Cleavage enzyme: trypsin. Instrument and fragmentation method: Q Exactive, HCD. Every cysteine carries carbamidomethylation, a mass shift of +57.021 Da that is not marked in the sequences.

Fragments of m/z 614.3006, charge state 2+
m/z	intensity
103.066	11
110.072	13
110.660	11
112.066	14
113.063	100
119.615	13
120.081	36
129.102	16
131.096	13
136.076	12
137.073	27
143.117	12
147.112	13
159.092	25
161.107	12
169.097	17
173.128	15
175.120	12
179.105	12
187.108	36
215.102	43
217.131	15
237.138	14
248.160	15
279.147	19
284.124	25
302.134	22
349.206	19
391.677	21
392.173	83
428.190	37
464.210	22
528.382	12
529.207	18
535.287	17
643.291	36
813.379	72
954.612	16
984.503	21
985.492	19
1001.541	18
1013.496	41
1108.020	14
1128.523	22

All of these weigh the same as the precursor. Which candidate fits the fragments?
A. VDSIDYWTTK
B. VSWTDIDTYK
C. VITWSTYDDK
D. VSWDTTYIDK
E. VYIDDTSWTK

It's A: VDSIDYWTTK.

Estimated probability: 99%
Ions assigned:
m/z 813.38: y6
m/z 215.10: b2
m/z 1013.50: y8
m/z 187.11: a2
m/z 159.09: immonium W
m/z 284.12: b3-H2O
m/z 302.13: b3
m/z 1128.52: y9
m/z 349.21: y3
m/z 535.29: y4
m/z 129.10: y1-H2O
m/z 248.16: y2
m/z 147.11: y1
m/z 136.08: immonium Y